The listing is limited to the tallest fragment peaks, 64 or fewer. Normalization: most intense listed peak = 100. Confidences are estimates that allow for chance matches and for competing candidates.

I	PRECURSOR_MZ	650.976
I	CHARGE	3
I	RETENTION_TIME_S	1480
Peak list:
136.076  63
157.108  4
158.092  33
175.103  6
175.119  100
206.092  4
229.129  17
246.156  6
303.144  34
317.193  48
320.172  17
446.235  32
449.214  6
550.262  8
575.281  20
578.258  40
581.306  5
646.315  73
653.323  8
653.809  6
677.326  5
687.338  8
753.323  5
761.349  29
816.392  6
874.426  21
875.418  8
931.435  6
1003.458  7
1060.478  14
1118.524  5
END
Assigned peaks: y1 (175.119) | y2 (246.156) | y3 (317.193) | y4 (446.235) | y5 (575.281) | y6 (646.315) | y7 (761.349) | y8 (874.426) | y12++ (687.338) | b2 (320.172) | b3 (449.214) | b4 (578.258) | b5 (677.326) | y1-H2O (157.108) | y1-NH3 (158.092) | y2-NH3 (229.129) | b2-NH3 (303.144) | b7-NH3 (931.435) | b8-NH3 (1060.478) | a4 (550.262) | immonium Y (136.076)
Best hit: YREEVRDELDAEEAAR
P(correct): 99%
Also possible: n/a
Chemical formula: C80H127N25O32; Share of listed intensity explained: 91%; Backbone bonds with an ion: 12 of 15; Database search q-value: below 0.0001; Residues the ladder does not order: Y1-R2, R6-E8

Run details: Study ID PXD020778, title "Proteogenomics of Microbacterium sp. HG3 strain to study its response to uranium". The sample was prepared from Microbacterium sp. Experimental condition: strain: HG3. For digestion, trypsin was used. Instrument | Q Exactive HF.